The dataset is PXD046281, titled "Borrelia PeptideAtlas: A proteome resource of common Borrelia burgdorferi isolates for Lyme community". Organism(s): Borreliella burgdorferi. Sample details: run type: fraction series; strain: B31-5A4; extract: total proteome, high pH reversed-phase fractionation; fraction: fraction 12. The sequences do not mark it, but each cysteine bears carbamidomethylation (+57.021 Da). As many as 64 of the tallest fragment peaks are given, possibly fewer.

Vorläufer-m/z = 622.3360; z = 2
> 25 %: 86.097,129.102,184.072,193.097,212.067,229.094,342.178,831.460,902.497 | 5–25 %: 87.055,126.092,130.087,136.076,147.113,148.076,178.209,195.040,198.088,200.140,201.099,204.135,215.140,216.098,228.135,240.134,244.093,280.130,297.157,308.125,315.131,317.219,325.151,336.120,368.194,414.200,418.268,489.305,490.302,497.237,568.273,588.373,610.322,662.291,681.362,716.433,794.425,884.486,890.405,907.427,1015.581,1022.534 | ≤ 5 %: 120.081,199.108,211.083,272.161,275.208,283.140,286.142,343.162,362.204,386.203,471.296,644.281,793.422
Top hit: (+42.01)-N(+0.98)IAWQVATLGK
Match confidence: 98%
Theoretical neutral mass: 1242.6608 Da; Error: -2.7 ppm; Share of listed intensity explained: 24%; Neutral mass: 1242.657 Da; Order not shown by the fragments: N1-W4
Fragment ions:
imm L/I: 86.097
y1-H2O: 129.102
y1-NH3: 130.087
y1: 147.113
y2: 204.135
internal VAT: 272.161
y3: 317.219
y4: 418.268
y5-H2O: 471.296
y5: 489.305
y5 iso1: 490.302
y6: 588.373
y7: 716.433
b9-H2O: 1022.534